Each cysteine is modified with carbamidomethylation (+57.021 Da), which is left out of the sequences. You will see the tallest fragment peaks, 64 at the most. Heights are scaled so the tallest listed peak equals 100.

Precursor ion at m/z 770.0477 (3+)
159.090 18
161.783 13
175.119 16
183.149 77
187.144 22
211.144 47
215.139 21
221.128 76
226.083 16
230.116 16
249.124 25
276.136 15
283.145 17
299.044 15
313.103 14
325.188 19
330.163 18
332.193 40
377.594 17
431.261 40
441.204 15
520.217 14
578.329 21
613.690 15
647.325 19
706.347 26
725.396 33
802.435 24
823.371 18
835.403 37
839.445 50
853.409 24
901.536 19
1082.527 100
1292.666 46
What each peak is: 332.193 y3, 431.261 y4, 578.329 y5, 725.396 y6, 839.445 y7, 1082.527 y9, 1292.666 y11, 249.124 b2, 706.347 b6, 853.409 b7, 835.403 b7-H2O, 221.128 a2, 183.149 internal PI-CO, 187.144 internal TL-CO, 211.144 internal PI, 215.139 internal TL, 230.116 internal QT, 276.136 internal FQ, 325.188 internal PIN, 330.163 internal TLD
Leading candidate: TFQTLDFYPINENFFVNAK (prob. 0.99)
Modifications: none | Chemical formula: C110H154N24O31 | Calculated mass: 2307.1212 Da | Error: +0.0 ppm | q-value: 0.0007 | From protein: DUF1684 domain-containing protein (SAMN05444388_11581, A0A1M5V0W2) | Species: Flavobacterium johnsoniae | Residues whose order the peaks leave open: T1-F2, Q3-D6, P9-I10, N11-E12, N17-K19

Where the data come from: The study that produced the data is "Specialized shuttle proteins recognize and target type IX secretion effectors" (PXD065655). Species sampled: Flavobacterium johnsoniae. Sample conditions: strain: CJ1827 (streptomycin-resistant derivative of ATCC 17061); material: cell lysate; medium: Casitone Yeast Extract (CYE); extract: anti-GFP co-immunoprecipitation after DSSO cross-linking. The peptides result from digestion with trypsin. MS/MS acquired on Q Exactive Plus. These are deconvoluted peaks, so an ion of higher charge, the precursor included, can appear at its 1+ m/z.